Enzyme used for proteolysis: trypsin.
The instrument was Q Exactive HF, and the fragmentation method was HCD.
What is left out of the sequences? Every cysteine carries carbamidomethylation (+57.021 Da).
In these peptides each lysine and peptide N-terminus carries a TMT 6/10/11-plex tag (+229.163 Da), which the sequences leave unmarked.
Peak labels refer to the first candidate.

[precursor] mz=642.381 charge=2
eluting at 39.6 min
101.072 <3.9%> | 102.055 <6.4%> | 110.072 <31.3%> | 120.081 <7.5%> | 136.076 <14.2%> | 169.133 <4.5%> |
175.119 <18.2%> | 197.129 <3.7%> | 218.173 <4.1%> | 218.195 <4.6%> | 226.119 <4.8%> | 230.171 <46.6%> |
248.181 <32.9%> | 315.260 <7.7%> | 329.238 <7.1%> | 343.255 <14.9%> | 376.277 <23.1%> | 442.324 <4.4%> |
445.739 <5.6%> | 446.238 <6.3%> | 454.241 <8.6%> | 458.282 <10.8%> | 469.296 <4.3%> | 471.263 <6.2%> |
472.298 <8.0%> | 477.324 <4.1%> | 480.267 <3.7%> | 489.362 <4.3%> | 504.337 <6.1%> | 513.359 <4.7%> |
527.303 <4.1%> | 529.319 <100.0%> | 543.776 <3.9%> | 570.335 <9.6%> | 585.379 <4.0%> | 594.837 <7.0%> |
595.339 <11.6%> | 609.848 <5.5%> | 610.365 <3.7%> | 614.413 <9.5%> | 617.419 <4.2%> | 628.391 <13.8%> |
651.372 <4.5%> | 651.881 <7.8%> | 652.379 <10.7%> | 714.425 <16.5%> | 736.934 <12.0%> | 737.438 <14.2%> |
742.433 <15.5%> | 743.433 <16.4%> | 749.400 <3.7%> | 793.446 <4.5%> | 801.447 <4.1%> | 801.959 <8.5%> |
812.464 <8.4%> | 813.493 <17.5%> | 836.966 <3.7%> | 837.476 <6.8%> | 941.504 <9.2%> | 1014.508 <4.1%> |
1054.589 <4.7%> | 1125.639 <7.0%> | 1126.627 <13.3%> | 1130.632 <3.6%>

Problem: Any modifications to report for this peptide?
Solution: The answer is no.

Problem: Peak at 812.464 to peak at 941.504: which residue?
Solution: Gap: 129.040 | Match: glutamate (E) | Residue mass: 129.043

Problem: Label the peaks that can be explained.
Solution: [(175.119, "y1+"), (570.335, "y5+"), (812.464, "y7+"), (941.504, "y8+"), (343.255, "b1+"), (472.298, "b2+"), (585.379, "b3+"), (714.425, "b4+"), (813.493, "b5+"), (454.241, "y4-NH3+"), (315.260, "a1+"), (101.072, "imm Q"), (102.055, "imm E"), (230.171, "tag ion")]

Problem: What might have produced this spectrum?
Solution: LELEVPQAR (99%)

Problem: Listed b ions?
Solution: b1, b2, b3, b4 and b5.

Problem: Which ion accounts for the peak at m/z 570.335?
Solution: The m/z 570.335 peak is y5+, meaning the last 5 residues (VPQAR), charge 1+.